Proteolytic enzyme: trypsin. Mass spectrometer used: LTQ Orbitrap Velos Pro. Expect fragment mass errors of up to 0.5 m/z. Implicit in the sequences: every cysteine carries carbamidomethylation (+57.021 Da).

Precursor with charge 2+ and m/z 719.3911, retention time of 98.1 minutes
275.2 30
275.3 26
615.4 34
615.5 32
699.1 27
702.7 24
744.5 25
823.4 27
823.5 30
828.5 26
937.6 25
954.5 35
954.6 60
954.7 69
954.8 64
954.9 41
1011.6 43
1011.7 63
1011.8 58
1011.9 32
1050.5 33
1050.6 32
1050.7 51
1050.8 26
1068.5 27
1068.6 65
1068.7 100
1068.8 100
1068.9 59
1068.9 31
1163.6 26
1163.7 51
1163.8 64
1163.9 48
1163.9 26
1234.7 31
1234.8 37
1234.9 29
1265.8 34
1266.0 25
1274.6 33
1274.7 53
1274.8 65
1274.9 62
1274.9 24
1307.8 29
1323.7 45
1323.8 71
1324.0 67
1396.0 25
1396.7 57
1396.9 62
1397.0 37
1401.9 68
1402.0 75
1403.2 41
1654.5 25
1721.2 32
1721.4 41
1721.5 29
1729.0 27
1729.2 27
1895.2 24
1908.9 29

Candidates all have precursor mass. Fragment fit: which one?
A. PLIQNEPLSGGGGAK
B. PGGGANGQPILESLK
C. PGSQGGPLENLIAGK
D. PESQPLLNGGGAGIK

C

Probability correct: 0.99
Labelled peaks:
275.2 → y3
615.4 → y6
744.5 → y7
954.7 → y9
1011.7 → y10
1068.7 → y11
823.5 → b9
937.6 → b10
1050.7 → b11
1163.8 → b12
1234.8 → b13
1274.9 → b14-NH3